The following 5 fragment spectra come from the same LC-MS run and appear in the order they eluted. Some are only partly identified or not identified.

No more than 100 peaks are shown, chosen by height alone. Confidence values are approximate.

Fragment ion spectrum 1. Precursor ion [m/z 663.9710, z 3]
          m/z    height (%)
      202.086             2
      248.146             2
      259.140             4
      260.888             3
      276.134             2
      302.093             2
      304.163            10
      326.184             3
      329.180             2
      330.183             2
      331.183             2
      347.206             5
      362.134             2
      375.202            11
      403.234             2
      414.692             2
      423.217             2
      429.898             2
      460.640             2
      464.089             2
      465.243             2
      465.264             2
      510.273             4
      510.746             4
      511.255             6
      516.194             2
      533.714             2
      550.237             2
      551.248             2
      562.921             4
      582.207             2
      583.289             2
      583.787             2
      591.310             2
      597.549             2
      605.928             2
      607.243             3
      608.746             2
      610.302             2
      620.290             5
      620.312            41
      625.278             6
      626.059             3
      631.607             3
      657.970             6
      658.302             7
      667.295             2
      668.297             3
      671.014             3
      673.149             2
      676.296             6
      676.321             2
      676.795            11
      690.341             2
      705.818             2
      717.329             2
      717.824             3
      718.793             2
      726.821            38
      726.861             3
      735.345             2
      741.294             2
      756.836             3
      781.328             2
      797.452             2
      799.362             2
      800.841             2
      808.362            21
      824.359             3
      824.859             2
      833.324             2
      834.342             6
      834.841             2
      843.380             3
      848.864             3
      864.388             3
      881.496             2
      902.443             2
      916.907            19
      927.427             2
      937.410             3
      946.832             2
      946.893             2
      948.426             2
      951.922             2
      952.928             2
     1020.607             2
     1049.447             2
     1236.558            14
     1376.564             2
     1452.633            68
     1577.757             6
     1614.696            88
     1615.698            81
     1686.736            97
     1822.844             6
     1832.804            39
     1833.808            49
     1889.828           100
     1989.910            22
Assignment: VGFAYTDTDREN(deam)YNPAR - very strong, 98%
Theoretical neutral mass: 1988.8864 Da; Precursor error: +2.4 ppm; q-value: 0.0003; Taxon: Caulobacter vibrioides; Precursor neutral mass: 1988.891 Da
Peaks accounted for:
276.134	int. GFA
304.163	b3
326.184	y3-NH3
347.206	a4
375.202	b4
510.746	y8^2+
562.921	y14^3+
620.312	y5
657.970	parent-H2O^3+
658.302	parent-H2O^3+ iso1
667.295	y11-H2O^2+
676.296	y11^2+
676.795	b12-H2O^2+
717.824	y12-H2O^2+
726.821	y12^2+
735.345	y6
808.362	y13^2+
824.359	b14^2+
824.859	b14^2+ iso1
864.388	y7
937.410	y16-NH3^2+
1236.558	y10
1452.633	y12
1686.736	y14
1833.808	y15

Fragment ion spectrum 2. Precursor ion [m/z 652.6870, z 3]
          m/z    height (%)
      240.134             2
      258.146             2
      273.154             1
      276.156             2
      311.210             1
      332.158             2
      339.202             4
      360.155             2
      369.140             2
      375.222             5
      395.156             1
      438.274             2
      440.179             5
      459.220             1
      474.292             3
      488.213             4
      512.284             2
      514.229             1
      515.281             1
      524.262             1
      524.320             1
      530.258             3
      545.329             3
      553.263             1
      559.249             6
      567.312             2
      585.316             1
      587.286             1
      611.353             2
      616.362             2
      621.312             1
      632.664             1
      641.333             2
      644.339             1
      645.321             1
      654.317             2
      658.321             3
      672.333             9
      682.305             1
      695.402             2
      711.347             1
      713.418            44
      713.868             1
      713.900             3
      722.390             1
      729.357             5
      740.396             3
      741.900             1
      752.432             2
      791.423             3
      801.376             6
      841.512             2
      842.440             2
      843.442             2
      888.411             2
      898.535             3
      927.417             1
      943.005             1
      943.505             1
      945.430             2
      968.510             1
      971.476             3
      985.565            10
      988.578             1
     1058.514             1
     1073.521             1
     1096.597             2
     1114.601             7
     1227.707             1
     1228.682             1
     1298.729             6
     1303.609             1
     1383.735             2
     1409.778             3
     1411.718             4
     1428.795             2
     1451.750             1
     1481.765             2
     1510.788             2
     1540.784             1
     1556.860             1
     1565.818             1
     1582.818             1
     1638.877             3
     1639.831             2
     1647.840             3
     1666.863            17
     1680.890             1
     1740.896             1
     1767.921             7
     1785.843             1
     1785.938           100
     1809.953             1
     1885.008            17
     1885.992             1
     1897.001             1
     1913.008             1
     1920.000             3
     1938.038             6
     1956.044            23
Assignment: AVFT(-h2o)EQALESGKPAAVVEK - weak, 60%; else AVFTE(-h2o)QALESGKPAAVVEK - very weak, 25%
The doubt is over which residue is modified.
Taxon: Caulobacter vibrioides; Precursor neutral mass: 1955.039 Da
Peaks accounted for, assuming the first:
240.134	int. PAA
258.146	y2-H2O
273.154	int. SGK
276.156	y2
339.202	int. PAAV
360.155	int. FT(-h2o)E
375.222	y3
459.220	int. VFT(-h2o)E
474.292	y4
488.213	int. FT(-h2o)EQ
530.258	b5
545.329	y5
567.312	int. PAAVVE
616.362	y6
658.321	b6
695.402	y7-H2O
711.347	b7-H2O
713.418	y7
713.900	y14^2+
729.357	b7
791.423	b16^2+
841.512	y8
842.440	b8
843.442	b8 iso1
898.535	y9
943.005	y18^2+
943.505	y18^2+ iso1
971.476	b9
985.565	y10
1058.514	b10
1096.597	y11-H2O
1114.601	y11
1227.707	y12
1298.729	y13
1409.778	y14-NH3
1411.718	b14
1638.877	y16
1680.890	b17
1767.921	y17-H2O
1785.938	y17
1809.953	b18
1885.008	y18
1956.044	parent

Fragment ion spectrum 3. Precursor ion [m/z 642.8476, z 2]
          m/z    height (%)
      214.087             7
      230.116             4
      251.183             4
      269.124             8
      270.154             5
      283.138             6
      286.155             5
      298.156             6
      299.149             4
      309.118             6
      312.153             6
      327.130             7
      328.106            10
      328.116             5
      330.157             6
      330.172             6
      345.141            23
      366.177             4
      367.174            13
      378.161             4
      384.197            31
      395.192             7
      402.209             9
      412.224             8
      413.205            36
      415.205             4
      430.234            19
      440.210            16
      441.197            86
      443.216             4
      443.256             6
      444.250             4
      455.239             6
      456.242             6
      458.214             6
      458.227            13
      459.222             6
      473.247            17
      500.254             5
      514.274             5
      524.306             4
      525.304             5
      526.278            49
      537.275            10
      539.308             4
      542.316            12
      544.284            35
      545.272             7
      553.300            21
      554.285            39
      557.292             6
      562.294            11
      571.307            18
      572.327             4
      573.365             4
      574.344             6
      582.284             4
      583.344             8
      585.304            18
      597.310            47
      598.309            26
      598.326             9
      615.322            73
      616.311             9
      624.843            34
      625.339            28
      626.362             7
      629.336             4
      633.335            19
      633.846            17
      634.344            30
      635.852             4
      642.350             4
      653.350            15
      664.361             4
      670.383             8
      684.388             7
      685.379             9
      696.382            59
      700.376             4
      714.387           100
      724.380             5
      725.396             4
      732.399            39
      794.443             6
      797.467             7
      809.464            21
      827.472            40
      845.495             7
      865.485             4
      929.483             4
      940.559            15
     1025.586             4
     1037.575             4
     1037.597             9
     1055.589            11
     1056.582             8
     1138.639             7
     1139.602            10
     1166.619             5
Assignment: QTDLLVAAAST(-h2o)GR - weak, 60%; else QTDLLVAAAS(-h2o)TGR - very weak, 25%
The doubt is over which residue is modified.
Taxon: Caulobacter vibrioides; Precursor neutral mass: 1283.681 Da
Peaks accounted for, assuming the first:
230.116	b2
298.156	y3-NH3
327.130	b3-H2O
328.116	b3-NH3
345.141	b3
384.197	y4-H2O
402.209	y4
440.210	b4-H2O
441.197	b4-NH3
455.239	y5-H2O
458.227	b4
473.247	y5
526.278	y6-H2O
544.284	y6
553.300	b5-H2O
554.285	b5-NH3
571.307	b5
597.310	y7-H2O
598.309	y7-H2O iso1
615.322	y7
633.846	parent-H2O^2+
634.344	parent-NH3^2+
653.350	b6-NH3
670.383	b6
696.382	y8-H2O
714.387	y8
724.380	b7-NH3
794.443	b8-H2O
809.464	y9-H2O
827.472	y9
865.485	b9-H2O
940.559	y10
1037.575	y11-H2O
1055.589	y11
1139.602	y12-NH3

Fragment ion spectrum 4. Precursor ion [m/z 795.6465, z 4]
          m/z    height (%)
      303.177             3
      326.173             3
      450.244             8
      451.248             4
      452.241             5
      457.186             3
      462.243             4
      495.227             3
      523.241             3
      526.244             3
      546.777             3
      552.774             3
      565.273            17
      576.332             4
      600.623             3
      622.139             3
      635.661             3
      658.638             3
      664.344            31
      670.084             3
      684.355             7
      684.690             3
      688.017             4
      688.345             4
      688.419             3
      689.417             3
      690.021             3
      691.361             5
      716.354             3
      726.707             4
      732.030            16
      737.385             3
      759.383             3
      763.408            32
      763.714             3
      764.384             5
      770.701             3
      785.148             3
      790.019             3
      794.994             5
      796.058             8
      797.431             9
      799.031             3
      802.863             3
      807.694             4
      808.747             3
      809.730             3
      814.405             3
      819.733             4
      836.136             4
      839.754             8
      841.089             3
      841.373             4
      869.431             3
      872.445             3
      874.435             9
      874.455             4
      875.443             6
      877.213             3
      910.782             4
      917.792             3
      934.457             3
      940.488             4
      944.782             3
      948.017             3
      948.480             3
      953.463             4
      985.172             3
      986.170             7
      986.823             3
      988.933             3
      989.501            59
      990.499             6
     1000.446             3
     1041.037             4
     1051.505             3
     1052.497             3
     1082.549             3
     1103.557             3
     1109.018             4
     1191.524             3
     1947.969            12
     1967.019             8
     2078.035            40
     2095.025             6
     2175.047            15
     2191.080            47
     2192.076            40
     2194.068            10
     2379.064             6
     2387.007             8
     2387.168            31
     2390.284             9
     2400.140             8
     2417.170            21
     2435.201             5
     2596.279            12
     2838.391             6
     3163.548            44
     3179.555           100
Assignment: unassigned
Precursor neutral mass: 3178.557 Da

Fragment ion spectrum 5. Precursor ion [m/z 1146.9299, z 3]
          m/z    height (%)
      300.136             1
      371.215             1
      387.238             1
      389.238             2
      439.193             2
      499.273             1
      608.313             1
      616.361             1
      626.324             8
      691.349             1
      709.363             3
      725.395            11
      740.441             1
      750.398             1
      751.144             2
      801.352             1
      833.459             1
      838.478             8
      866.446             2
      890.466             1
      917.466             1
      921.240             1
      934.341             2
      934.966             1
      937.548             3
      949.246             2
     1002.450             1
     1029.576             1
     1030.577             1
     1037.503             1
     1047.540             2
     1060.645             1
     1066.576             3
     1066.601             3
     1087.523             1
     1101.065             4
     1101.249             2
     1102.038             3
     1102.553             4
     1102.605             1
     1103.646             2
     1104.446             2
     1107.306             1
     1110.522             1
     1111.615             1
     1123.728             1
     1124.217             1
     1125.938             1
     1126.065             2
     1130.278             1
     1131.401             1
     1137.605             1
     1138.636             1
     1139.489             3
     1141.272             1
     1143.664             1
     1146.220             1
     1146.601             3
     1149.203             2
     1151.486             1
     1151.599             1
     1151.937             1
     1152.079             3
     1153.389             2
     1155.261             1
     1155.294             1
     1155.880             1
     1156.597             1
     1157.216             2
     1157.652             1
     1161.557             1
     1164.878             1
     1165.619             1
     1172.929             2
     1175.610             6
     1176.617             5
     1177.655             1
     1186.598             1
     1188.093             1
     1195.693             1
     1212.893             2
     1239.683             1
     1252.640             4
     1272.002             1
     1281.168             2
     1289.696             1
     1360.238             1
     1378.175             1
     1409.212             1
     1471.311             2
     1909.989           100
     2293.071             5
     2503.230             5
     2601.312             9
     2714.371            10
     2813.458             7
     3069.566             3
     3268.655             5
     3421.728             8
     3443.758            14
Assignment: VAQAQQVIVEATPVTASGC(cam)VRPVEN(deam)TNC(cam)LVVK - very weak, 35%
Precursor neutral mass: 3437.768 Da
Peaks accounted for:
608.313	b6-H2O
626.324	b6
725.395	b7
833.459	y7
838.478	b8
937.548	b9
1047.540	y29^3+
1066.601	b10
1101.065	y20^2+
1137.605	b11
1141.272	parent-NH3^3+
1151.599	y21^2+
2601.312	y24
2714.371	y25
2813.458	y26
3069.566	y28
3268.655	y30

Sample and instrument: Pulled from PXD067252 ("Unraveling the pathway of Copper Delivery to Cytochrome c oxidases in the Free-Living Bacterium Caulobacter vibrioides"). This sample is of Caulobacter vibrioides NA1000 origin. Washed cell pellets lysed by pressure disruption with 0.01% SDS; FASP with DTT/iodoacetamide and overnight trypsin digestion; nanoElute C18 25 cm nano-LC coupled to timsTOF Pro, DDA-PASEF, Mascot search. Experimental condition: strain: NA1000; material: whole cells. Protease used: trypsin. Acquired on timsTOF Pro.